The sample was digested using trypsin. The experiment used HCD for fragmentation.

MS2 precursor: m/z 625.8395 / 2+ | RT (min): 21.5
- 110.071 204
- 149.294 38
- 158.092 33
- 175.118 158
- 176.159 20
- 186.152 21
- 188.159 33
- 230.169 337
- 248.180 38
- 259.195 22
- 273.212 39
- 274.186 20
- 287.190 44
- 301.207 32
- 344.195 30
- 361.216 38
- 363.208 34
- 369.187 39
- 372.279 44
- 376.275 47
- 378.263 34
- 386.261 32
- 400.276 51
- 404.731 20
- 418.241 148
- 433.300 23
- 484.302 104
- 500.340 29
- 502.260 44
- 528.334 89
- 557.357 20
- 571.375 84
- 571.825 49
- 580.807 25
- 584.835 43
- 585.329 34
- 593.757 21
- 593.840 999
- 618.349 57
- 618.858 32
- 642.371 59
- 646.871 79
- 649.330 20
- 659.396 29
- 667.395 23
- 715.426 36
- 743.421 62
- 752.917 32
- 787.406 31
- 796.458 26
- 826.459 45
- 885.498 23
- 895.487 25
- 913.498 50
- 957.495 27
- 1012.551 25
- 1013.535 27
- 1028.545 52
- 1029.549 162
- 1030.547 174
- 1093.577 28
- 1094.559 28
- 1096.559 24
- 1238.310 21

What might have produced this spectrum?
(tmt)-GLQNTM(ox)SVR
Confidence: very strong

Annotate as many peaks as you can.
158.092 is y1-NH3 | 175.118 is y1 | 230.169 is whole tag | 259.195 is a1 | 274.186 is y2 | 287.190 is b1 | 344.195 is y3-NH3 | 361.216 is y3 | 372.279 is a2 | 400.276 is b2 | 500.340 is a3 | 528.334 is b3 | 593.840 is precursor-CH4SO++ | 642.371 is b4 | 715.426 is a5 | 743.421 is b5 | 787.406 is y7-CH4SO | 826.459 is b6-CH4SO | 1012.551 is b8-CH4SO

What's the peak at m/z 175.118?
m/z 175.118, ion y1, the last residue (R), charge 1+.

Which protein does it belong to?
WD repeat-containing protein 36 (WDR36, Q8NI36, Homo sapiens), residues 376 to 384; the same sequence is also encoded elsewhere (other genes: 1).

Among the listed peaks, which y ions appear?
y1, y2 and y3.

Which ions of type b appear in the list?
b1, b2, b3, b4 and b5.